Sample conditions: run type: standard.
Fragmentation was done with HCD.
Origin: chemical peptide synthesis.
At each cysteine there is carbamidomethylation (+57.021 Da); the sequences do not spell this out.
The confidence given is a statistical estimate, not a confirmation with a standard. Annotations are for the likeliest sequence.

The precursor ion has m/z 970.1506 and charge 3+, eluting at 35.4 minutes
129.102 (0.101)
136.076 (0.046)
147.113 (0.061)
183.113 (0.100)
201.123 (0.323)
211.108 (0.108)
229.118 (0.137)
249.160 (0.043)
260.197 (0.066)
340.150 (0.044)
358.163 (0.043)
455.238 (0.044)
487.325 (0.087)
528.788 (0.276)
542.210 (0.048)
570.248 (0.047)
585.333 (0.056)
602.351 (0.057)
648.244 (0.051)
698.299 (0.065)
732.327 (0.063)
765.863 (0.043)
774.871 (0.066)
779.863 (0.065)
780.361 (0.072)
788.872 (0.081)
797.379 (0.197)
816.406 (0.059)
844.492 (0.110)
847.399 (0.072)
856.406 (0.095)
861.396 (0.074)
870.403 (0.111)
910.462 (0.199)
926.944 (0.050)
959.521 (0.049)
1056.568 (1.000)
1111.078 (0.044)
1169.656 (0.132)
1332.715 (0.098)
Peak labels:
y1+ +K 147.113
y2+ +I 260.197
y4+ +QV 487.325
y5+ +D 602.351
y7+ +NK 844.492
y8+ +D 959.521
y9+ +P 1056.568
y9++ 528.788
y10+ +I 1169.656
y10++ 585.333
y11+ +Y 1332.715
y18++ 1111.078
b2+ +EV 229.118
b3+ +E 358.163
b7+ 816.406
b12++ 732.327
b13++ +L 788.872
b14++ +Y 870.403
b15++ +I 926.944
y1-H2O+ 129.102
b2-H2O+ 211.108
b3-H2O+ 340.150
b5-H2O+ 542.210
b13-H2O++ 779.863
b13-NH3++ 780.361
b14-H2O++ 861.396
a2+ 201.123
int. PNCFE 648.244
immonium Y 136.076
Hits:
1. EVEDSKKPNCFELYIPDNKDQVIK	very strong, 99%
PTMs: only the fixed ones; Elemental formula: C128H202N32O43S; Monoisotopic mass: 2907.4324 Da; Error: -0.8 ppm; Explained intensity: 78%; Bond coverage: 14 of 23